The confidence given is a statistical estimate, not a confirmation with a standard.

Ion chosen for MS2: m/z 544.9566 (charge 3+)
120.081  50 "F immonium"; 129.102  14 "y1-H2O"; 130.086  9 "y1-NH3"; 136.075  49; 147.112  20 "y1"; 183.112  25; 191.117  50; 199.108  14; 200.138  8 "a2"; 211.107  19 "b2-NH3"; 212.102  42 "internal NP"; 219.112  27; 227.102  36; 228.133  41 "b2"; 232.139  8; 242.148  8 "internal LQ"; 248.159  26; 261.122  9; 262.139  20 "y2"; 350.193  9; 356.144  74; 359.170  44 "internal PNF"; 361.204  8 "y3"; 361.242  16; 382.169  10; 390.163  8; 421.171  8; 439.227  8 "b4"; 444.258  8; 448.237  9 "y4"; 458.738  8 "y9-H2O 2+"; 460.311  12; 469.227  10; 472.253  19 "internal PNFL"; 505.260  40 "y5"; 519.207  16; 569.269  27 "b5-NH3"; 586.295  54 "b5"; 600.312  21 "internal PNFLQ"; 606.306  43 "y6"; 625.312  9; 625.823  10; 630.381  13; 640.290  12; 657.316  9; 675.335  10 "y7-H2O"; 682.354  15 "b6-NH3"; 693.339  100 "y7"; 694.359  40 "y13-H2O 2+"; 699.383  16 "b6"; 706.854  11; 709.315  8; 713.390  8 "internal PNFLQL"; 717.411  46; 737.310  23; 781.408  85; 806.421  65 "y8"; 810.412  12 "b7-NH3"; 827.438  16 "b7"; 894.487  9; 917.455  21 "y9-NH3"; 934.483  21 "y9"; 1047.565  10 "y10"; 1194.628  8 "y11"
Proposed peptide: LNPNFLQLSTGSVDK
Probability correct: 99%
Modifications: none; Explained intensity: 57%; Bond coverage: 12 of 14; From protein: CCR4-NOT transcription complex subunit 4 (CNOT4, O95628); Protein positions: 247-261; Protein's organism: Homo sapiens

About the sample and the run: Origin (species): Homo sapiens. The enzyme used for digestion was trypsin. Fragmentation was carried out by HCD.